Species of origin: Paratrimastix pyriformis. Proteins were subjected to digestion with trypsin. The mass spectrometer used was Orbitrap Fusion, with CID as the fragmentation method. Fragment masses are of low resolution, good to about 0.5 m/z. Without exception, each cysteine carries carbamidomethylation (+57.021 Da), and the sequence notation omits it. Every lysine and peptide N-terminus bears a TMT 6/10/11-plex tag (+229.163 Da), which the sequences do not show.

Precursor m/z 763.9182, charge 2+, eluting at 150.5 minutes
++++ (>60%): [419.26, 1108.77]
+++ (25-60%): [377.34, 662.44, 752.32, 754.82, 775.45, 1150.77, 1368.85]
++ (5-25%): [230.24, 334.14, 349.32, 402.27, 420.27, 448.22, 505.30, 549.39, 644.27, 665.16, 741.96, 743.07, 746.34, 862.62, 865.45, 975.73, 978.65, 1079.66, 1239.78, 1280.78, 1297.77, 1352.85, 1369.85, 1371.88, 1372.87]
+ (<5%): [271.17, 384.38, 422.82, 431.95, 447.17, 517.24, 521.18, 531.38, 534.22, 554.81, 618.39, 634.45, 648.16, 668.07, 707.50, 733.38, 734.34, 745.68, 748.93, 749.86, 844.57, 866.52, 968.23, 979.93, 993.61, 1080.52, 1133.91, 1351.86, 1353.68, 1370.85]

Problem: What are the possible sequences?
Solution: FATLLSMDMLR
Confidence in the match: 99%

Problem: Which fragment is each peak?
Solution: 419.26 is y3 +MLR; 534.22 is y4 +D; 752.32 is y6 +SM; 865.45 is y7 +L; 978.65 is y8 +L; 1079.66 is y9 +T; 1150.77 is y10 +A; 377.34 is b1 +F; 448.22 is b2 +A; 549.39 is b3 +T; 662.44 is b4 +L; 775.45 is b5 +L; 862.62 is b6 +S; 993.61 is b7 +M; 1108.77 is b8 +D; 1239.78 is b9 +M; 1352.85 is b10 +L; 271.17 is y2-NH3; 402.27 is y3-NH3; 517.24 is y4-NH3; 734.34 is y6-H2O; 531.38 is b3-H2O; 844.57 is b6-H2O; 975.73 is b7-H2O; 349.32 is a1; 634.45 is a4; 754.82 is precursor-H2O++; 866.52 is y7 M+1; 1080.52 is y9 M+1; 1353.68 is b10 M+1

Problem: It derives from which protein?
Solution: Protein YIF1 (PAPYR_3944, A0ABQ8UNL5), residues 80 to 90.

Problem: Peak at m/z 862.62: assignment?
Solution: That peak, m/z 862.62, is b6: the first 6 residues (FATLLS), charge 1+.